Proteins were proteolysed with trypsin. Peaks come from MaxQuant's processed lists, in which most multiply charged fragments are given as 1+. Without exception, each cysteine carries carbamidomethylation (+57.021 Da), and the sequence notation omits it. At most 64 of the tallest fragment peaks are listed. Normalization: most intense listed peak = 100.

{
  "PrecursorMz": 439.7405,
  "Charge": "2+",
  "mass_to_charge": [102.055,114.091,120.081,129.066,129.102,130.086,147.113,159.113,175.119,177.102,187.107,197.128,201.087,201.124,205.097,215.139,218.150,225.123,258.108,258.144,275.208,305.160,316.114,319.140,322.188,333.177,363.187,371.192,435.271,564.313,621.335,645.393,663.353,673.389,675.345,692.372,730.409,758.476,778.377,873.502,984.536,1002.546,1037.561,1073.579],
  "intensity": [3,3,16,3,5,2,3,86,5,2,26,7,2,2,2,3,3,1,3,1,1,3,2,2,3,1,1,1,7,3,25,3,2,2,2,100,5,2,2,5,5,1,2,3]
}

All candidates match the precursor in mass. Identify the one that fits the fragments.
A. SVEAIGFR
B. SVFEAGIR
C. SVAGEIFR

Best fit: C

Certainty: high
Matched peaks:
102.055 → imm E
120.081 → imm F
129.066 → internal-AG
159.113 → a2
175.119 → y1
187.107 → b2
258.108 → internal-AGE
258.144 → b3
305.160 → y2-NH3
322.188 → y2
371.192 → internal-AGEI
435.271 → y3
564.313 → y4
621.335 → y5
675.345 → y6-NH3
692.372 → y6